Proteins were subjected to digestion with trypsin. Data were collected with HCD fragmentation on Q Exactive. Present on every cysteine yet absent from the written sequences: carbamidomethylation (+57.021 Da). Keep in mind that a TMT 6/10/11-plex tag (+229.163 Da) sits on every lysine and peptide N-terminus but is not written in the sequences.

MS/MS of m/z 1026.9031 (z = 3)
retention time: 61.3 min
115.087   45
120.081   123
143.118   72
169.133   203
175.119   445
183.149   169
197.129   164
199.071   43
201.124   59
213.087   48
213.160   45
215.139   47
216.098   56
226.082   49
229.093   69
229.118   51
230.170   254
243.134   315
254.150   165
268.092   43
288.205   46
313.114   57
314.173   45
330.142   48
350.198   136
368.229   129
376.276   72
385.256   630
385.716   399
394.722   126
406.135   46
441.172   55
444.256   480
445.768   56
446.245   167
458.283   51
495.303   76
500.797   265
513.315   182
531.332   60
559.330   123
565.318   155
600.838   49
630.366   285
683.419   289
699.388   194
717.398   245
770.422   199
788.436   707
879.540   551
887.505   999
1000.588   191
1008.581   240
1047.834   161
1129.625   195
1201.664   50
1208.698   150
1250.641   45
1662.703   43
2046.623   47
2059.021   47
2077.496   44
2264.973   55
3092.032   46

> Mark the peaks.
169.13: PV-CO internal
175.12: y1
197.13: PV internal
201.12: LS internal
213.16: VL internal
215.14: TL internal
216.10: NT internal
229.09: NN internal
229.12: VE internal
230.17: cleaved tag
243.13: EL internal
254.15: PVG internal
288.21: y2
314.17: ELA internal
330.14: NNT internal
368.23: y3-NH3
385.26: y3
446.25: b2
495.30: y4-H2O
513.32: y4
531.33: a3
559.33: b3
630.37: b4
683.42: y6
699.39: b5-H2O
717.40: b5
770.42: b6-H2O
788.44: b6
879.54: y8
887.51: b7
1000.59: b8
1008.58: y9
1129.63: b9
1208.70: y11

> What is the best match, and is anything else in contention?
SELASAVLEAVENNTLSIEPVGLQPIR
ID confidence: high
Runners-up: none found